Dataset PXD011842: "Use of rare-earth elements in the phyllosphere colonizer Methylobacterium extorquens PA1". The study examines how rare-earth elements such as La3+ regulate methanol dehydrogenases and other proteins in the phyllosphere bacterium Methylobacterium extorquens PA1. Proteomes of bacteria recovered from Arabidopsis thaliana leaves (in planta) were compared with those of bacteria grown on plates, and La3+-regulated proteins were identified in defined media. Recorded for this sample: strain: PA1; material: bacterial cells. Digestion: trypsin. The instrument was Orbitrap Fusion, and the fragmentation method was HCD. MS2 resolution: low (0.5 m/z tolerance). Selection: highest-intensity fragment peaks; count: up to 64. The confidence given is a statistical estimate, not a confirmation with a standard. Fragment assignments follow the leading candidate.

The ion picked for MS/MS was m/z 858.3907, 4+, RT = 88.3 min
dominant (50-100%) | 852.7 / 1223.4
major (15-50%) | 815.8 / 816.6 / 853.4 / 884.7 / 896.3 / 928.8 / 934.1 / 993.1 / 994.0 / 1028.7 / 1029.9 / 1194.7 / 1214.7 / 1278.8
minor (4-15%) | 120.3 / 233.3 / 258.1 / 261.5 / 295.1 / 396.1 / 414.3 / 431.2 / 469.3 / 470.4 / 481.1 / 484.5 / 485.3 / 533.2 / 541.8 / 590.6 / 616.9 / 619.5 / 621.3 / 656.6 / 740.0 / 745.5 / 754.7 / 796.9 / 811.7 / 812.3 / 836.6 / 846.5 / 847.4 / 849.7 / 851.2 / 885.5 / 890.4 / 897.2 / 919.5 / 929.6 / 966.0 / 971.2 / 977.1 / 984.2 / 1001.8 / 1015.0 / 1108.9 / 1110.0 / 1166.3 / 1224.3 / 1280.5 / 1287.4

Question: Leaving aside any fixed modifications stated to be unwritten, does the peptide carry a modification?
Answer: Yes, it has carbamidomethylation on C14.

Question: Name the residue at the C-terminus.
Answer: It is arginine (R).

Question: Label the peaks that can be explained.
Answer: 469.3 y3 +FFR, 853.4 y6 +IRD, 484.5 y7²⁺ +N, 541.8 y8²⁺ +D, 811.7 y13²⁺, 884.7 y14²⁺ +F, 928.8 y15²⁺ +S, 619.5 y15³⁺, 993.1 y16²⁺ +E, 1028.7 y17²⁺ +A, 1108.9 y18²⁺ +C[Carbamidomethyl], 1194.7 y20²⁺ +GD, 796.9 y20³⁺, 1223.4 y21²⁺ +G, 815.8 y21³⁺, 1287.4 y22²⁺ +Q, 934.1 y24³⁺ +LL, 414.3 b5, 745.5 b8 +AFL, 919.5 y15-H2O²⁺, 396.1 b5-H2O, 1280.5 b25-H2O²⁺, 896.3 y23³⁺ or b18-H2O²⁺, 1166.3 y19²⁺ or b23-H2O²⁺, 120.3 immonium F

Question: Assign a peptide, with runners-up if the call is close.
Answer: VGAGEAFLLQGGDC[Carbamidomethyl]AESFDEHSADNIRDFFR
Estimated confidence: near certain, 99%

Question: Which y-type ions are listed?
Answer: y3, y6, y7, y8, y13, y14, y15, y16, y17, y18, y20, y21, y22 and y24.

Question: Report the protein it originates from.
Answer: Phospho-2-dehydro-3-deoxyheptonate aldolase (KEC54_11455, A0AAX3WPV1), residues 56 to 86 (other genes whose proteins hold it: 1).

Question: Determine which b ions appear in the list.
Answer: b5 and b8.

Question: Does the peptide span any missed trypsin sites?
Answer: The sequence shows 1: after R27.